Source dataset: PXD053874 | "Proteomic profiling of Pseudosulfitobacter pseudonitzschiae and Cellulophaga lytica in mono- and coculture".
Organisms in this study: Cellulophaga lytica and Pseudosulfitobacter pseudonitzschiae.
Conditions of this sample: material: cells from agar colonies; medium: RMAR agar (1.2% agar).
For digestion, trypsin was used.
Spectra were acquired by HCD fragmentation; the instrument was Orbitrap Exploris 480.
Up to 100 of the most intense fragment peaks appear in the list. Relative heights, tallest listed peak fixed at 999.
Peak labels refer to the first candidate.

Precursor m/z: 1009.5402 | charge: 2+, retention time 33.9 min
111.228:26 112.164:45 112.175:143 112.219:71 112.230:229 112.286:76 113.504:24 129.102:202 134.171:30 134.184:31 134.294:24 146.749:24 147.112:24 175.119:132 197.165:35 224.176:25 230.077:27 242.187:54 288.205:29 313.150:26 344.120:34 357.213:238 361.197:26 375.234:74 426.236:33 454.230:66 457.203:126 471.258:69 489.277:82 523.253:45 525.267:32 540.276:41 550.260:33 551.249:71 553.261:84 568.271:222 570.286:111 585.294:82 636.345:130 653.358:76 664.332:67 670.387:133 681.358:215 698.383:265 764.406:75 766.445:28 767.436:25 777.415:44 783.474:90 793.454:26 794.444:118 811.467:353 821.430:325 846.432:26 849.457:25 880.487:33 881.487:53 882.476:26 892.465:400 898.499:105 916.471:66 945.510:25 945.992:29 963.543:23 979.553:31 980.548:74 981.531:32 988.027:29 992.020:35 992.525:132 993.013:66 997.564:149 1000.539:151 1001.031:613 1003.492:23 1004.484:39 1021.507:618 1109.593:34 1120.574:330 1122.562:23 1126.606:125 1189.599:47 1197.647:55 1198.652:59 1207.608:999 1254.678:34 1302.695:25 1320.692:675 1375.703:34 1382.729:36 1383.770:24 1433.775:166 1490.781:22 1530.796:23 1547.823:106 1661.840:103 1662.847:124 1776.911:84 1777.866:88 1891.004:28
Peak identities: 175.119 [y1 +R], 288.205 [y2 +L], 375.234 [y3 +S], 489.277 [y4 +N], 636.345 [y5 +F], 764.406 [y6 +Q], 821.430 [y7 +G], 892.465 [y8 +A], 1021.507 [y9 +E], 1120.574 [y10 +V], 1207.608 [y11 +S], 1320.692 [y12 +L], 1433.775 [y13 +L], 1547.823 [y14 +N], 1776.911 [y16 +DN], 242.187 [b2 +KL], 357.213 [b3 +D], 471.258 [b4 +N], 585.294 [b5 +N], 698.383 [b6 +L], 811.467 [b7 +L], 898.499 [b8 +S], 997.564 [b9 +V], 1126.606 [b10 +E], 1197.647 [b11 +A], 1254.678 [b12 +G], 1382.729 [b13 +Q], 1003.492 [y9-H2O], 1004.484 [y9-NH3], 1189.599 [y11-H2O], 1302.695 [y12-H2O], 1530.796 [y14-NH3], 224.176 [b2-H2O], 454.230 [b4-NH3], 568.271 [b5-NH3], 681.358 [b6-NH3], 793.454 [b7-H2O], 794.444 [b7-NH3], 880.487 [b8-H2O], 979.553 [b9-H2O], 980.548 [b9-NH3], 1109.593 [b10-NH3], 670.387 [a6], 783.474 [a7], 1000.539 [precursor-H2O++], 1001.031 [precursor-NH3++], 230.077 [internal-DN], 344.120 [internal-DNN], 457.203 [internal-LDNN], 1198.652 [b11 isotope]
Suggested sequence: KLDNNLLSVEAGQFNSLR - 0.99
Mods: none
Calculated mass: 2017.0593 Da
Error: +3.3 ppm
Backbone bonds with an ion: 16 of 17
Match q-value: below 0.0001
Protein's organism: Cellulophaga lytica
Neutral mass: 2017.066 Da